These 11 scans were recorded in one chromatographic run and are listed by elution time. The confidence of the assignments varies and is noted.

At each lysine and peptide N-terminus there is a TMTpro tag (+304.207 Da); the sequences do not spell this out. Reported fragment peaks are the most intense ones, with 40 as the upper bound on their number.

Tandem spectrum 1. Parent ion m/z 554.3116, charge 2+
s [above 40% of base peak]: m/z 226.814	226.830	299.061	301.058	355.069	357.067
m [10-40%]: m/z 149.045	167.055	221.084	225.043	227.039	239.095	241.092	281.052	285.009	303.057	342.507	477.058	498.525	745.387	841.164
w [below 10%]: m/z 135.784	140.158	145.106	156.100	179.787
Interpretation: not identified
Measured neutral mass: 1106.609 Da

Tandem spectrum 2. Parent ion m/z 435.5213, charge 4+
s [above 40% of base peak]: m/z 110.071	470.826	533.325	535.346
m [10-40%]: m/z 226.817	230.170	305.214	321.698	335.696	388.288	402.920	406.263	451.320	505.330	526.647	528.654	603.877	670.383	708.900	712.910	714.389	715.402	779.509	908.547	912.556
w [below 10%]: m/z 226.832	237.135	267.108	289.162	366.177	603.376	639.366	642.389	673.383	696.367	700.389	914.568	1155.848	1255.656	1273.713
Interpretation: EVHEGKK
Reliability: 0.90
Cleavages seen: 4 of 6; Protein's organism: Bdellovibrio bacteriovorus; Measured neutral mass: 1738.056 Da
Peaks accounted for: b2 533.325, immonium H 110.071, y4^2 535.346, y3^2 470.826, y1 451.320, whole tag 305.214, a2 505.330, b3^2 335.696, y5^3 402.920, y5^2 603.877, a1 406.263, b3 670.383, internal-VH 237.135, a3 642.389, internal-HE 267.108, internal-VHE 366.177

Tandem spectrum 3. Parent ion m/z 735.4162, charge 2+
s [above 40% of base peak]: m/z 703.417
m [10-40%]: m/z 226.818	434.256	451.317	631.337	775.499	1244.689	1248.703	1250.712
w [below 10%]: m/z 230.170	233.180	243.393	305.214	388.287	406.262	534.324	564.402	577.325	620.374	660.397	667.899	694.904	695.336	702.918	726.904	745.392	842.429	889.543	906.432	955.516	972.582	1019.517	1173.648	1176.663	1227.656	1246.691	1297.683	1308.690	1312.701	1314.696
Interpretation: EM[Oxidation]NPNIK
Reliability: 0.98
Cleavages seen: 5 of 6; Protein's organism: Bdellovibrio bacteriovorus; Measured neutral mass: 1468.818 Da
Peaks accounted for: p-64^2 703.417, y4 775.499, y1 451.317, b3-64 631.337, b1 434.256, b3 695.336, b5 906.432, y5 889.543, b6-64 955.516, p-17^2 726.904, y6-64 972.582, b5-64 842.429, whole tag 305.214, a1 406.262, b6 1019.517, y2 564.402

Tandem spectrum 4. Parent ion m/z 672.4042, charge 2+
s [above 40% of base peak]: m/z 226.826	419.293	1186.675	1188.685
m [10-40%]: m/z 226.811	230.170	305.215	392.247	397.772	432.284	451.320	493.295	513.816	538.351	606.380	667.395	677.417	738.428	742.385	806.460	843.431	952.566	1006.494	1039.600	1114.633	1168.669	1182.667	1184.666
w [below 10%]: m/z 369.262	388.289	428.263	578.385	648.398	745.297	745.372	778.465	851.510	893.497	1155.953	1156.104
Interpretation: no reliable match
Measured neutral mass: 1342.794 Da

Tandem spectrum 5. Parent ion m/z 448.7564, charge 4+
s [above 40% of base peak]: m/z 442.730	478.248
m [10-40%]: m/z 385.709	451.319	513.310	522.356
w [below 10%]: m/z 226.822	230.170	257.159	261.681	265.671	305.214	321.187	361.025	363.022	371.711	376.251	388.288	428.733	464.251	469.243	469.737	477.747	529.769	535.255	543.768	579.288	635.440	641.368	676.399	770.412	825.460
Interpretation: AHQENAMAIAK
Reliability: 0.99
Cleavages seen: 10 of 10; Protein's organism: Bdellovibrio bacteriovorus; Measured neutral mass: 1790.996 Da
Peaks accounted for: b6^2 478.248, b5^2 442.730, y1 451.319, y2 522.356, b4^2 385.709, b2 513.310, b7^2 543.768, b3^2 321.187, b6-17^2 469.737, b8^2 579.288, b6-18^2 469.243, whole tag 305.214, b1 376.251, b3 641.368, y3 635.440, y2^2 261.681, b7-17^2 535.255, b2^2 257.159, b4 770.412

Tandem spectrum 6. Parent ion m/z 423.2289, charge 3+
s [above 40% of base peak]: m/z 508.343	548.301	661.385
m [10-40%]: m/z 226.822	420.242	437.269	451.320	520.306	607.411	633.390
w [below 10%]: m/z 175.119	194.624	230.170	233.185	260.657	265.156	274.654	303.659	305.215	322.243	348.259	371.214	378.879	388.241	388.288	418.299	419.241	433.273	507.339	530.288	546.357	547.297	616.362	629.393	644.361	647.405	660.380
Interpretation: unknown
Measured neutral mass: 1266.665 Da

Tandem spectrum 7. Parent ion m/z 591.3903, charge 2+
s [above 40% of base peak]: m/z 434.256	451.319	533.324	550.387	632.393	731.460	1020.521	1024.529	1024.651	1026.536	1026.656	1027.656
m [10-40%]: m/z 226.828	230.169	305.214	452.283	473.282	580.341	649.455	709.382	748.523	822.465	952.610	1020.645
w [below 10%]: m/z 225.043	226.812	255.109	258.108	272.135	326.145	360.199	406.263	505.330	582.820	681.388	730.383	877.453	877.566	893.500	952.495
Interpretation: unidentified
Measured neutral mass: 1180.766 Da
Part of the spectrum fits: FQEIANR/2 at m/z 591.33, with y3 360.199, y4 473.282, b2 580.341, b3 709.382, y6 730.383, b4 822.465, b5 893.500

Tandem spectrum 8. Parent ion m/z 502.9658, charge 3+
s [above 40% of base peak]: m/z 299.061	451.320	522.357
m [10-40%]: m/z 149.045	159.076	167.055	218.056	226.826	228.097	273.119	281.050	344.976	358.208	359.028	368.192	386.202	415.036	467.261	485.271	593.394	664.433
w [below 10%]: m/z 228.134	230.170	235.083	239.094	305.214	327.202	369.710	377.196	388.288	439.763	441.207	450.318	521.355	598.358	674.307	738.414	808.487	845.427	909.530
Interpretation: unknown
Measured neutral mass: 1505.876 Da

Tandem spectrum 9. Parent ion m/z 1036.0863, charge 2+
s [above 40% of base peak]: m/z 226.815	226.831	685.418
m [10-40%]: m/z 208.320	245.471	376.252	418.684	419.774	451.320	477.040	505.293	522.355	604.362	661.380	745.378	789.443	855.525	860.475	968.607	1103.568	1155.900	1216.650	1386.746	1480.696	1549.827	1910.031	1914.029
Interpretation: AEVGQAQDLGIYAK
Reliability: 0.99
Cleavages seen: 11 of 13; Protein's organism: Bdellovibrio bacteriovorus; Measured neutral mass: 2070.158 Da
Peaks accounted for: y3 685.418, y2 522.355, b1 376.252, b8 1103.568, y5 855.525, b3 604.362, b2 505.293, b5 789.443, b4 661.380, b6 860.475, y1 451.320, y6 968.607, b12 1549.827, b11 1386.746, b9 1216.650

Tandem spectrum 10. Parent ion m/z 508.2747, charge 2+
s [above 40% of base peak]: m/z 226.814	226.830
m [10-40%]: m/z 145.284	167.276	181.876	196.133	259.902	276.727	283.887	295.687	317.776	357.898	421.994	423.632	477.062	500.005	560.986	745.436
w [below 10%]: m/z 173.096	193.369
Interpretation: no peptide assigned
Measured neutral mass: 1014.535 Da

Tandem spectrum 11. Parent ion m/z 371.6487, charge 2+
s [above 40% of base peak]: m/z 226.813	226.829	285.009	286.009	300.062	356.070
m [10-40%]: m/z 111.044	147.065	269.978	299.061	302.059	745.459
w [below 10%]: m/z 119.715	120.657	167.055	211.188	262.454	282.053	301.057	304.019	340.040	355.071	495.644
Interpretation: unidentified
Measured neutral mass: 741.283 Da

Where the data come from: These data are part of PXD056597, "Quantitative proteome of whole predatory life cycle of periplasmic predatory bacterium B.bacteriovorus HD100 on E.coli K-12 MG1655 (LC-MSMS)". The sample was sourced from Bdellovibrio bacteriovorus HD100. Digestion protease: trypsin. For these measurements the instrument was Orbitrap Fusion Lumos.